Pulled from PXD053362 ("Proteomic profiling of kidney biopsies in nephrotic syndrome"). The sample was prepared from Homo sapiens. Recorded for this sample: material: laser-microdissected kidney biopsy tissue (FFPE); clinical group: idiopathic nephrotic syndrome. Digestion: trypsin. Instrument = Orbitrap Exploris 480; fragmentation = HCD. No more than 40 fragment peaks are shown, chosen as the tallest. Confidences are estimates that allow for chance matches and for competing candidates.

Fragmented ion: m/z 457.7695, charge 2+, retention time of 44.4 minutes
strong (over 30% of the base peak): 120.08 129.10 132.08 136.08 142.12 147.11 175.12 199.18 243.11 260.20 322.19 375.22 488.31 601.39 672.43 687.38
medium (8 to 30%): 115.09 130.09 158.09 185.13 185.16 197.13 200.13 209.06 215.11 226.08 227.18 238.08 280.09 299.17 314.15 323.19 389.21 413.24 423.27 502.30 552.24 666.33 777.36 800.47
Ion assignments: 147.11 y1 +K | 260.20 y2 +L | 375.22 y3 +D | 488.31 y4 +L | 601.39 y5 +I | 672.43 y6 +A | 243.11 b2 +NQ | 314.15 b3 +A | 129.10 y1-H2O | 130.09 y1-NH3 | 226.08 b2-NH3 | 215.11 a2 | 413.24 internal AILD
Peptide call: NQAILDLK
Reliability: 99%
Also possible: nothing close
Mods: none | Formula: C40H71N11O13 | Monoisotopic mass: 913.5233 Da | Bond coverage: 6 of 7 | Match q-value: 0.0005 | Taxon: Homo sapiens | Order not shown by the fragments: N1-Q2